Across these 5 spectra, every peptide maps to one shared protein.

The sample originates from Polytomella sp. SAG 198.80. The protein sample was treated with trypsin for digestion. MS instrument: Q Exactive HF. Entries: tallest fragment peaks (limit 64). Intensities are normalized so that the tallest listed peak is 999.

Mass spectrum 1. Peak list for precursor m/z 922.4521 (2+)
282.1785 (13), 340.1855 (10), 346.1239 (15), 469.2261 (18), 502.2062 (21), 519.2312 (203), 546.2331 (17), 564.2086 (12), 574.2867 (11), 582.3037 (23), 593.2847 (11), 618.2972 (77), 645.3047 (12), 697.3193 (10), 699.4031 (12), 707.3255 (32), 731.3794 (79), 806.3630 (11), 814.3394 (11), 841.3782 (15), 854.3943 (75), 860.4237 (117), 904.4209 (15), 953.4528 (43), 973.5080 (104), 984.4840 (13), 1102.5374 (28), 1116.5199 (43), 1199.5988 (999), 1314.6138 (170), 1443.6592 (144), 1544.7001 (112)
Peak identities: 519.2312 is y4 | 618.2972 is y5 | 731.3794 is y6 | 860.4237 is y7 | 973.5080 is y8 | 1102.5374 is y9 | 1199.5988 is y10 | 1314.6138 is y11 | 1443.6592 is y12 | 1544.7001 is y13 | 645.3047 is b6 | 984.4840 is b9 | 502.2062 is y4-17 | 282.1785 is b3-18 | 340.1855 is internal PEL | 346.1239 is internal TED | 469.2261 is internal PELE
Suggested sequence: VSLTEDPELEIVPC[Carbamidomethyl]SR (99%)

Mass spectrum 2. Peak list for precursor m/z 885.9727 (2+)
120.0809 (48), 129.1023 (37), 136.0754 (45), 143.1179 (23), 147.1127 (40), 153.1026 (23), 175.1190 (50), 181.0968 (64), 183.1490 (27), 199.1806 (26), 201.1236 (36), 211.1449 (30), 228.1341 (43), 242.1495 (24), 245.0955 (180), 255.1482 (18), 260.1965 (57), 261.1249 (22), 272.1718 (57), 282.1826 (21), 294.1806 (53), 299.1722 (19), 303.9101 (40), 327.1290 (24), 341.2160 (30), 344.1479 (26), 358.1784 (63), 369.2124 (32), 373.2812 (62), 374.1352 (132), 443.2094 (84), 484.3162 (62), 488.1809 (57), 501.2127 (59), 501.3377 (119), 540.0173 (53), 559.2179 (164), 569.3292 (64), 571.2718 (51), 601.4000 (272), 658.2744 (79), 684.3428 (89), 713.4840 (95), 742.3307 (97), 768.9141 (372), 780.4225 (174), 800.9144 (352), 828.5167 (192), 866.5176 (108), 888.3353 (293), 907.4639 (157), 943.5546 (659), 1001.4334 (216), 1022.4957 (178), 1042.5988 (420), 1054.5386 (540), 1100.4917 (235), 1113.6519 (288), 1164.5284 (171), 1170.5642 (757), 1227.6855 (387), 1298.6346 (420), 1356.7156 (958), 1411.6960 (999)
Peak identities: 147.1127 is y1 | 260.1965 is y2 | 373.2812 is y3 | 501.3377 is y4 | 713.4840 is y6 | 828.5167 is y7 | 943.5546 is y8 | 1042.5988 is y9 | 1113.6519 is y10 | 1227.6855 is y11 | 1356.7156 is y12 | 800.9144 is y14^2 | 658.2744 is b6 | 129.1023 is y1-18 | 484.3162 is y4-17 | 768.9141 is y14-64^2 | 153.1026 is b2-18 | 143.1179 is a2 | 341.2160 is internal LVQ | 374.1352 is internal PM[Oxidation]E | 443.2094 is internal VDDL | 488.1809 is internal PM[Oxidation]EN | 559.2179 is internal PM[Oxidation]ENA
Suggested sequence: AVPM[Oxidation]ENAVDDLVQLIK (99%)

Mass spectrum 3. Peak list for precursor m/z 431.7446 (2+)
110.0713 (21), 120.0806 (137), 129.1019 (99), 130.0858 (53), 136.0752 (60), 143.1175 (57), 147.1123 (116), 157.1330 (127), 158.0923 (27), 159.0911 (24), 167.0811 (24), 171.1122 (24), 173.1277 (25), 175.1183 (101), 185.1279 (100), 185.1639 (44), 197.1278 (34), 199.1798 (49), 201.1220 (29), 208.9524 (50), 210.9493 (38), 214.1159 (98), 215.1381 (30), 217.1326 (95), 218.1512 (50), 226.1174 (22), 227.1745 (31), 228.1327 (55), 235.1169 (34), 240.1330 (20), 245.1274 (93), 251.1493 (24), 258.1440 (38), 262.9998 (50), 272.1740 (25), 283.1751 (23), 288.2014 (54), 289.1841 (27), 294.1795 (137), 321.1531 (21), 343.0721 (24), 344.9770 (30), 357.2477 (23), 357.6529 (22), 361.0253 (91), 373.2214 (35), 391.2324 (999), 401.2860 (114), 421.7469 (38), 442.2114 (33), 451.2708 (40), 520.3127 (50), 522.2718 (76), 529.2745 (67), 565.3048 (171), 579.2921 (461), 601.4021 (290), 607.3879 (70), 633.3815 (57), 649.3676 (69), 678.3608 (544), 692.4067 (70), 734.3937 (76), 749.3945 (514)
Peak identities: 147.1123 is y1 | 294.1795 is y2 | 391.2324 is y3 | 522.2718 is y4 | 579.2921 is y5 | 678.3608 is y6 | 749.3945 is y7 | 185.1279 is b2 | 129.1019 is y1-18 | 130.0858 is y1-17 | 373.2214 is y3-18 | 157.1330 is a2 | 143.1175 is internal AV-28 | 171.1122 is internal AV | 217.1326 is internal PF-28 | 228.1327 is internal AVG | 245.1274 is internal PF | 120.0806 is imm F
Suggested sequence: LAVGMPFK (99%)

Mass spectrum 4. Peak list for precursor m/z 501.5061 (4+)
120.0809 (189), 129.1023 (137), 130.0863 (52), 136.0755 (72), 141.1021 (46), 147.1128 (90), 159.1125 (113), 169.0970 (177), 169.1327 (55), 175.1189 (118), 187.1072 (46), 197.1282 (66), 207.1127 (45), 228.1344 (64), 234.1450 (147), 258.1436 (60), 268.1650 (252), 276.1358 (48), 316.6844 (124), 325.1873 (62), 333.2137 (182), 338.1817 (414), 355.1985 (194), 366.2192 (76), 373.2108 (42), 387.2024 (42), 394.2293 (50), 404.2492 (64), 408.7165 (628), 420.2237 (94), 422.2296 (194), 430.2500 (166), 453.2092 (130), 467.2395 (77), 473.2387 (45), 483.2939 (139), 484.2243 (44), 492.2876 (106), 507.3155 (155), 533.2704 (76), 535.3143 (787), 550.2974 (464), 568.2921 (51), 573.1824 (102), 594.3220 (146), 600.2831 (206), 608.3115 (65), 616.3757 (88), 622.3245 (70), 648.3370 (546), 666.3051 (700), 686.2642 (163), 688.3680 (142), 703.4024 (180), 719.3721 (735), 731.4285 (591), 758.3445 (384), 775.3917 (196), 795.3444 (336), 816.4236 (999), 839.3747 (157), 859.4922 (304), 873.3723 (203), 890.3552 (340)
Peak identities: 175.1189 is y1 | 338.1817 is y2 | 453.2092 is y3 | 600.2831 is y4 | 758.3445 is y6 | 873.3723 is y7 | 422.2296 is b4 | 535.3143 is b5 | 316.6844 is b6^2 | 731.4285 is b7 | 366.2192 is b7^2 | 859.4922 is b8 | 430.2500 is b8^2 | 394.2293 is a4 | 507.3155 is a5 | 325.1873 is internal PVQ | 120.0809 is imm F | 136.0755 is imm Y
Suggested sequence: RHGALPVQVATDGTFDYR (99%)

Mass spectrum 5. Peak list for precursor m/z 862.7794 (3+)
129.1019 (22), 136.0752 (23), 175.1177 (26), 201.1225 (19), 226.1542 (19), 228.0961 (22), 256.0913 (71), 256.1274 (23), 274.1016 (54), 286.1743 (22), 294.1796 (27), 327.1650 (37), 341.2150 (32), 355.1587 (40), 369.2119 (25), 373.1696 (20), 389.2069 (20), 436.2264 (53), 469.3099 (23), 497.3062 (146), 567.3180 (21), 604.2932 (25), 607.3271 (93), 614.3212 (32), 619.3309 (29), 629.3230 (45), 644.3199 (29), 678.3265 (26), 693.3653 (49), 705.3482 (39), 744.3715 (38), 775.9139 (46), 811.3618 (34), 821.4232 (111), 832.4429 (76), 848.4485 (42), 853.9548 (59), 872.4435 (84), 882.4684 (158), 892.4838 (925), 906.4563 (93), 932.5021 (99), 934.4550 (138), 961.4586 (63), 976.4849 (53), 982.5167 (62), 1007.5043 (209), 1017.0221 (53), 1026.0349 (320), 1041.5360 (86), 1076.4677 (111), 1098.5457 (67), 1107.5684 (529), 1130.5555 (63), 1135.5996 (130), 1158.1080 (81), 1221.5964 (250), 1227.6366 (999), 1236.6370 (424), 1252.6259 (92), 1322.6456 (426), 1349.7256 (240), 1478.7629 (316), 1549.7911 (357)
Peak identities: 175.1177 is y1 | 567.3180 is y4 | 892.4838 is y7 | 1007.5043 is y8 | 1135.5996 is y9 | 1236.6370 is y10 | 1349.7256 is y11 | 1478.7629 is y12 | 1549.7911 is y13 | 882.4684 is y15^2 | 982.5167 is y17^2 | 1026.0349 is y18^2 | 1107.5684 is y19^2 | 274.1016 is b3 | 373.1696 is b4 | 389.2069 is y6-18^2 | 1017.0221 is y18-18^2 | 1098.5457 is y19-18^2 | 1227.6366 is y22-17^2 | 256.0913 is b3-18 | 355.1587 is b4-18 | 201.1225 is internal TV | 286.1743 is internal TLA | 136.0752 is imm Y
Suggested sequence: DGTVYSTVTLAELTKDPEVTYKR (99%)

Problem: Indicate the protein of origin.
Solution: 4-hydroxy-3-methylbut-2-en-1-yl diphosphate synthase (ferredoxin), chloroplastic (PPAR00522_LOCUS323, A0A7S0ULX5, Polytomella parva).

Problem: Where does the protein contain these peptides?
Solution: VSLTEDPELEIVPCSR (296-311), RHGALPVQVATDGTFDYR (343-360), DGTVYSTVTLAELTKDPEVTYKR (366-388), LAVGMPFK (393-400), AVPMENAVDDLVQLIK (676-691).

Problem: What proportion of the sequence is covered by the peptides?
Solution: 12% (81 of 701 residues).